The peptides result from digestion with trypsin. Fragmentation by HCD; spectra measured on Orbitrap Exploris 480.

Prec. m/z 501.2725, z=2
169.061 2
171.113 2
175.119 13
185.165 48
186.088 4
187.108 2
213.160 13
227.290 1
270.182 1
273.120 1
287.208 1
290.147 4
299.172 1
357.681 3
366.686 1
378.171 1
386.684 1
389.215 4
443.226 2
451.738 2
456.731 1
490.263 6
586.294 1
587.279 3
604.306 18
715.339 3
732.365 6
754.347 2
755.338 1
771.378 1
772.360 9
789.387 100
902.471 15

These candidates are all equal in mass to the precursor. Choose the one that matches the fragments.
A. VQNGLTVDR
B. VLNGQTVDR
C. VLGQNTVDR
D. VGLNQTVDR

The answer is C.

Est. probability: 99%
Peak labels:
175.12: y1
290.15: y2
389.22: y3
490.26: y4
604.31: y5
732.37: y6
366.69: y6^2+
789.39: y7
902.47: y8
451.74: y8^2+
213.16: b2
270.18: b3
273.12: y2-NH3
586.29: y5-H2O
587.28: y5-NH3
715.34: y6-NH3
357.68: y6-H2O^2+
771.38: y7-H2O
772.36: y7-NH3
386.68: y7-NH3^2+
443.23: y8-NH3^2+
185.17: a2
171.11: int. LG
186.09: int. GQ
299.17: int. LGQ